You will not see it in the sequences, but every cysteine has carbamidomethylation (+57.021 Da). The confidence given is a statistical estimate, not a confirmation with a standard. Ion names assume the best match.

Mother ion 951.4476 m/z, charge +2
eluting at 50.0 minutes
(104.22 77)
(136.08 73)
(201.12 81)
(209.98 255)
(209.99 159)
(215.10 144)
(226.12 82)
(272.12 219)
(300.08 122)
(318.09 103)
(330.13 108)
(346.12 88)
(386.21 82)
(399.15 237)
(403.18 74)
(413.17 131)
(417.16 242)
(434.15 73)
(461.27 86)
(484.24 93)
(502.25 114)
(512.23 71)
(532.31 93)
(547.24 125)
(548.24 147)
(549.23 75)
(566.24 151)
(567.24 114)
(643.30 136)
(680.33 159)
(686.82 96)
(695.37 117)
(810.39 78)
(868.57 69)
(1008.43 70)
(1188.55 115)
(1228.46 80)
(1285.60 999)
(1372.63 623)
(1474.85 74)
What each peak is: 461.27 (y4) | 532.31 (y5) | 695.37 (y6) | 810.39 (y7) | 1188.55 (y10) | 1285.60 (y11) | 643.30 (y11^2) | 1372.63 (y12) | 686.82 (y12^2) | 215.10 (b2) | 330.13 (b3) | 417.16 (b4) | 399.15 (b4-H2O) | 512.23 (b5-H2O) | 201.12 (internal SI) | 272.12 (internal SPS) | 300.08 (internal DDS-H2O) | 318.09 (internal DDS) | 403.18 (internal DSIS) | 136.08 (imm. Y)
Proposed peptides:
#1 VDDSISPSYQDYANSLK, probability 90%
Modified residues: none; Calculated mass: 1900.8691 Da; Error: +6.1 ppm; Matched intensity: 63%; Neutral mass: 1900.881 Da; Order taken from the database: V1-D2, S8-Q10, N14-K17

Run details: The sample analysed here came from Actinia fragacea. Recorded for this sample: extract: SDT buffer protein extract, trypsin digest. Proteolysis was carried out with trypsin. The mass spectrometer used for acquisition was Q Exactive HF.